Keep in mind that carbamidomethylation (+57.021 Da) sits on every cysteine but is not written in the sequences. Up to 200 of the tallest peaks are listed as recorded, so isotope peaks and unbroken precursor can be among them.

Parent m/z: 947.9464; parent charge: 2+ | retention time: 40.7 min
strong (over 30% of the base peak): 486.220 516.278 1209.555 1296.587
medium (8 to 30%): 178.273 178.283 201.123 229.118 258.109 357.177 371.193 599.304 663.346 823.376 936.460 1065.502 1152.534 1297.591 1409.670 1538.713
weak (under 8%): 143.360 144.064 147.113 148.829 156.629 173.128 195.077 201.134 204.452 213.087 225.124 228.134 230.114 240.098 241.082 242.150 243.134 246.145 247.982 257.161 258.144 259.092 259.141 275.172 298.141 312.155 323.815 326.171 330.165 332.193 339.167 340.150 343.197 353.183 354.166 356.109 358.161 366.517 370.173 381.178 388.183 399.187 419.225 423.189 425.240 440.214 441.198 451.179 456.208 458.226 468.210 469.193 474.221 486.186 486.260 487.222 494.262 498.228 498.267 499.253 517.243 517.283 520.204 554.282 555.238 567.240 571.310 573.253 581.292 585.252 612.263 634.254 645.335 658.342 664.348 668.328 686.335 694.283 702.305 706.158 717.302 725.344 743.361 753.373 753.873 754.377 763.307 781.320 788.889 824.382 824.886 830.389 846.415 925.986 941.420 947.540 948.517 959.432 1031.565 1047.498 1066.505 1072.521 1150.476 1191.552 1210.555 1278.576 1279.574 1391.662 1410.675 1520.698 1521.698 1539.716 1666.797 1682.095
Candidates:
- DLQEISGSELCFPSGQK: high
Modified residues: only the fixed ones
Error: +0.2 ppm
Bond coverage: 15 of 16
From protein: 5'-3' DNA helicase ZGRF1 (ZGRF1, Q86YA3)
Residues: 1257-1273
Taxon: Homo sapiens
Neutral mass: 1893.878 Da
Order not fixed by the main ion series: D1-L2
Fragment ions:
y12	1296.59
y5	516.28
b4	486.22
y11	1209.56
y13	1409.67
int(QE)	258.11
y6	663.35
a2	201.12
y7	823.38
b3	357.18
y14	1538.71
y8	936.46
y10	1152.53
y12 M+1	1297.59
b2	229.12
y9	1065.50
int(LQE)	371.19
b5	599.30
y12-H2O	1278.58
a4	458.23
y3	332.19
y5-H2O	498.27
b6	686.34
a5	571.31
y4	419.23
b4-NH3	469.19
int(PSGQ)	370.17
y13 M+1	1410.68
y11 M+1	1210.56
y14-H2O	1520.70
b4-H2O	468.21
b3-H2O	339.17
y5 M+1	517.28
y13-H2O	1391.66
y12-H2O M+1	1279.57
b9	959.43
int(LQ)	242.15
y5-NH3	499.25
b9-H2O	941.42
y15-H2O^2	824.89
y14 M+1	1539.72
y6-H2O	645.34
int(QE-H2O)	240.10
int(QE-CO)	230.11
int(EIS-H2O)	312.16
b8	830.39
b5-H2O	581.29
int(LQE-H2O)	353.18
y2-NH3	258.14
y1	147.11
y7 M+1	824.38
y6 M+1	664.35
y9 M+1	1066.51
b6-H2O	668.33
y11-H2O	1191.55
b3-NH3	340.15
y9-H2O	1047.50
b7	743.36
y2	275.17
y2-H2O	257.16
b4 M+1	487.22
a6	658.34
y14-H2O M+1	1521.70
int(EIS)	330.17
int(EI)	243.13
b10	1072.52
b7-H2O	725.34
int(EI-H2O)	225.12

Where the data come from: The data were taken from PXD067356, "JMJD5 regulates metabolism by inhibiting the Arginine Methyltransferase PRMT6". The study's record names Homo sapiens and Mus musculus. Sample conditions: genotype: JMJD5 catalytically dead mutant. The peptides come from proteins digested with trypsin. The mass spectrometer used was Orbitrap Fusion Lumos, with HCD as the fragmentation method.